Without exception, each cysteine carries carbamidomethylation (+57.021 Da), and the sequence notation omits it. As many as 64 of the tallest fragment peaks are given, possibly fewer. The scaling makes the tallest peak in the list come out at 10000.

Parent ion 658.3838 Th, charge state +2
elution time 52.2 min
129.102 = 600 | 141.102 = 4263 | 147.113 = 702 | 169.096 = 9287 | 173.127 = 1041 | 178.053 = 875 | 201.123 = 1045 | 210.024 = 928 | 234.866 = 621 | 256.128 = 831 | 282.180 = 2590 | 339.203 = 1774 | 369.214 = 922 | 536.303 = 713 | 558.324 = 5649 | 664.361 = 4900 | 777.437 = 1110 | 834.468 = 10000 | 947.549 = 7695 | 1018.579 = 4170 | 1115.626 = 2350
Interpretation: LSPALGIGAFLEK (99%)
PTMs: none | Formula: C62H102N14O17 | Theoretical neutral mass: 1314.7547 Da | Mass error: -1.3 ppm | Bonds covered: 8 of 12
Peak annotations:
* 129.10 = y1-H2O
* 141.10 = internal PA-CO
* 147.11 = y1
* 169.10 = internal PA
* 173.13 = a2
* 201.12 = b2
* 256.13 = internal SPA
* 282.18 = internal PAL
* 339.20 = internal PALG
* 369.21 = b4
* 536.30 = y4
* 558.32 = y11++
* 664.36 = y6
* 777.44 = y7
* 834.47 = y8
* 947.55 = y9
* 1018.58 = y10
* 1115.63 = y11

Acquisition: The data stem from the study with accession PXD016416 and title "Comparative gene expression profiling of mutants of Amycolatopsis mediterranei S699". Species sampled: Amycolatopsis mediterranei S699. Sample conditions: material: cells. The proteins underwent trypsin digestion. MS used: Q Exactive.